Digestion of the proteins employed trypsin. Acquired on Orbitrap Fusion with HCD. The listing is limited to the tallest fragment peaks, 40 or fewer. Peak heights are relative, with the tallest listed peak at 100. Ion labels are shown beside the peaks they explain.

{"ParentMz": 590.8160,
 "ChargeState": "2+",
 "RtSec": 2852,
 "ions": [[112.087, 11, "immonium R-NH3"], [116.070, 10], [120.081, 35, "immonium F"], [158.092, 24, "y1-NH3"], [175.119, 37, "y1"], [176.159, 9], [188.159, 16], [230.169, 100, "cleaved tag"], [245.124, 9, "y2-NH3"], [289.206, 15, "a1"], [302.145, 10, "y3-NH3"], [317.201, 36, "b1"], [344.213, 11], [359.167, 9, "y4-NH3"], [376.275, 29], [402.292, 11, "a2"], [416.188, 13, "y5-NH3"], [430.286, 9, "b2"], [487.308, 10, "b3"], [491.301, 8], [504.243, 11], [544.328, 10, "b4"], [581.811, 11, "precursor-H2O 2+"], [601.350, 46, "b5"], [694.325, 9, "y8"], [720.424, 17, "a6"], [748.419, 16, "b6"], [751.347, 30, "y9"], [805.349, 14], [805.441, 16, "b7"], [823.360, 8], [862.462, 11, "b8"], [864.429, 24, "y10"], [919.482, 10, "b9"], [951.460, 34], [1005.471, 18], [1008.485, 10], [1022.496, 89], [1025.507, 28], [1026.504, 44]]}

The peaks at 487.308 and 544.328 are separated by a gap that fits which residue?
The residue matching the gap of 57.020 is glycine (G), residue mass 57.021.

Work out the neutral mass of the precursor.
Take the m/z, subtract 1.00728, multiply what remains by 2, and you get 1179.617 Da.

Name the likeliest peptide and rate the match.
{"[TMT6plex]-SLGGGFGGGSR": 0.99}

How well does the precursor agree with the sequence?
The m/z should be 590.8172 in theory, so the error is -2.1 ppm.

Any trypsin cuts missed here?
The peptide contains none.

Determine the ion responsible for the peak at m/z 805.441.
m/z 805.441 corresponds to b7, i.e. the first 7 residues (SLGGGFG), charge 1+.

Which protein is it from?
Keratin, type I cytoskeletal 9 (KRT9, P35527, Homo sapiens), residues 85 to 95.